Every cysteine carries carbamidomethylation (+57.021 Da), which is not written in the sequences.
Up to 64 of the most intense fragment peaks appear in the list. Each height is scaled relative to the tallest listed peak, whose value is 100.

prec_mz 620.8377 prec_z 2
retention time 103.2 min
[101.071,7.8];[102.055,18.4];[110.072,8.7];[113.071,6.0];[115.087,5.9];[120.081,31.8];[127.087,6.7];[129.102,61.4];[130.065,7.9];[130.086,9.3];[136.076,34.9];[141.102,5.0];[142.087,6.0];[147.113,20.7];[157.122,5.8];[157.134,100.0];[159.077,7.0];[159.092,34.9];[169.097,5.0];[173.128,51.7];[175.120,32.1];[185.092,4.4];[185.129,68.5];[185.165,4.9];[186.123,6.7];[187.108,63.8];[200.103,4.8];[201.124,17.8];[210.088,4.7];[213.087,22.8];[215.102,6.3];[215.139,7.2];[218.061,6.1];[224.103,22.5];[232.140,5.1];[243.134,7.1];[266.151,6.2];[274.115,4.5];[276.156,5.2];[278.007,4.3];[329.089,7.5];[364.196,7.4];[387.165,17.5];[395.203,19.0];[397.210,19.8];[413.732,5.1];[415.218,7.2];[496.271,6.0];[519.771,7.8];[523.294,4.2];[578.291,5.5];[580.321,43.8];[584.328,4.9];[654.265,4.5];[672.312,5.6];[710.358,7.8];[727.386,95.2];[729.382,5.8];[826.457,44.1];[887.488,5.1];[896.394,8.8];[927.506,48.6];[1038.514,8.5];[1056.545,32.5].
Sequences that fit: {"ALETVFGKYGR": "very strong"}
Modifications: none; Error: -0.3 ppm; From protein: RNA binding motif protein, X-linked-like-1 (RBMXL1, Q96E39); Position in protein: 23-33; Species: Homo sapiens; Neutral mass: 1239.661 Da
Peak labels: 175.12 y(1), 232.14 y(2), 395.20 y(3), 523.29 y(4), 580.32 y(5), 727.39 y(6), 364.20 y(6)²⁺, 826.46 y(7), 413.73 y(7)²⁺, 927.51 y(8), 1056.55 y(9), 185.13 b(2), 415.22 b(4), 710.36 y(6)-NH3, 519.77 y(9)-H2O²⁺, 397.21 b(4)-H2O, 496.27 b(5)-H2O, 157.13 a(2), 173.13 internal-TV-CO, 186.12 internal-GK, 201.12 internal-TV, 215.14 internal-LE-CO, 243.13 internal-LE, 102.06 immonium E, 120.08 immonium F, 136.08 immonium Y

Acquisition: Species of origin: Homo sapiens. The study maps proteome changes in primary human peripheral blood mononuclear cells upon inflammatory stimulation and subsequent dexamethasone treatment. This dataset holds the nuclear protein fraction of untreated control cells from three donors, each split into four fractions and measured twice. Sample details: material: peripheral blood mononuclear cells; treatment: untreated control; extract: nuclear proteins; method: Q Exactive LC-MS/MS. The protease used was trypsin. Peptide fragmentation: HCD.